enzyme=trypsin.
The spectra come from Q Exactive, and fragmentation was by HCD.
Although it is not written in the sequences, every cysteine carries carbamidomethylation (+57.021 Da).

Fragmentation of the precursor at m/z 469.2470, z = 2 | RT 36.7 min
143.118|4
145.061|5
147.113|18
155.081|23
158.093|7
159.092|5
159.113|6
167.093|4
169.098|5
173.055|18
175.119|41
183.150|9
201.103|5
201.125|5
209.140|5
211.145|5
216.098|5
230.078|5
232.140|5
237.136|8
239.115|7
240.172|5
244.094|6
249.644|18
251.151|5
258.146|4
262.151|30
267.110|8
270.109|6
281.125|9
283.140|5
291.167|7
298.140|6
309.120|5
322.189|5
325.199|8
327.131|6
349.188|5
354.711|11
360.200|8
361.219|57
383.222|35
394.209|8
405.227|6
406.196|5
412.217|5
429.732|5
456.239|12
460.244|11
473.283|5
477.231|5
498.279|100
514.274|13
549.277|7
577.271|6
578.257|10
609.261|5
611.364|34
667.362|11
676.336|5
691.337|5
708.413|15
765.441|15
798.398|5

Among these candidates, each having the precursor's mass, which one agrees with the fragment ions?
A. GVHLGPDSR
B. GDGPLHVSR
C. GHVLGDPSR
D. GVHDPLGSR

B, GDGPLHVSR.

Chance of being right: 0.99
Labelled peaks:
- a2, 145.061
- internal-GP, 155.081
- y1-NH3, 158.093
- b2, 173.055
- y1, 175.119
- internal-PL-CO, 183.150
- internal-HV-CO, 209.140
- internal-PL, 211.145
- b3, 230.078
- internal-HV, 237.136
- y4++, 249.644
- internal-LH, 251.151
- y2, 262.151
- internal-DGP, 270.109
- b4-H2O, 309.120
- b4, 327.131
- y6++, 354.711
- y3, 361.219
- y7++, 383.222
- internal-GPLH, 405.227
- precursor-H2O++, 460.244
- y4, 498.279
- a6, 549.277
- b6, 577.271
- y5, 611.364
- b7, 676.336
- y6, 708.413
- y7, 765.441